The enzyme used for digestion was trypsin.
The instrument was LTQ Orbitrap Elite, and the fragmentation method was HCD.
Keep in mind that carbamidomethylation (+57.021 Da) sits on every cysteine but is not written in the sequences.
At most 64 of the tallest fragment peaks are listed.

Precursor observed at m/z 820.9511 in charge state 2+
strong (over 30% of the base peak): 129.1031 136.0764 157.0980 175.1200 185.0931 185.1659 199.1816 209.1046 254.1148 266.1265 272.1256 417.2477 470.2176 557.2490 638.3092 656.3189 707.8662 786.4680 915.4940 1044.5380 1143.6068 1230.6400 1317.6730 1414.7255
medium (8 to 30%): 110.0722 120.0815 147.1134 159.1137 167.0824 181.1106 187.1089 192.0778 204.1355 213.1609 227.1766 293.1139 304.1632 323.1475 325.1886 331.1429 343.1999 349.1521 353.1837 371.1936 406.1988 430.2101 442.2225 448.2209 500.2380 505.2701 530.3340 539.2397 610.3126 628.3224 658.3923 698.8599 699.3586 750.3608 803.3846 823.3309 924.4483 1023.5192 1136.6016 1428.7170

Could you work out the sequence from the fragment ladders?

The neutral mass is 1639.888 Da for the 2+ precursor at m/z 820.9511.

y series, read from the C-terminus, starting from water plus a proton (19.018):
y1 175.1200: +156.1022 = R
y2 304.1632: +129.0432 = E
y3 417.2477: +113.0845 = L/I
y4 530.3340: +113.0863 = L/I
y5 658.3923: +128.0583 = Q
y7 915.4940: +257.1017 = a gap that may be A + W, or C(+57.02) + P, or E + Q (this step gives no order)
y8 1044.5380: +129.0440 = E
y9 1143.6068: +99.0688 = V
y10 1230.6400: +87.0332 = S
y11 1317.6730: +87.0330 = S
y12 1414.7255: +97.0525 = P
Subtracting the last y ion from MH+: 226.17 = maybe L/I + L/I

Putting the steps together: <gap 226.17>PSSVE<gap 257.1017>QLLER. This is not a full sequence. Each L may be isoleucine.

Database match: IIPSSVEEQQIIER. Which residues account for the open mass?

- II: calculated 226.168, observed 226.17
- EQ: calculated 257.101, observed 257.1017
The whole peptide comes to 1639.878 Da, against 1639.888 measured.

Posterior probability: 0.99
Labelled peaks:
1044.5380,y8
707.8662,y12^2
199.1816,a2
1414.7255,y12
915.4940,y7
254.1148,int(PSS-18)
1317.6730,y11
1230.6400,y10
175.1200,y1
272.1256,int(PSS)
417.2477,y3
1143.6068,y9
304.1632,y2
658.3923,y5
227.1766,b2
371.1936,int(PSSV)
699.3586,y12-17^2
530.3340,y4
500.2380,int(PSSVE)
698.8599,y12-18^2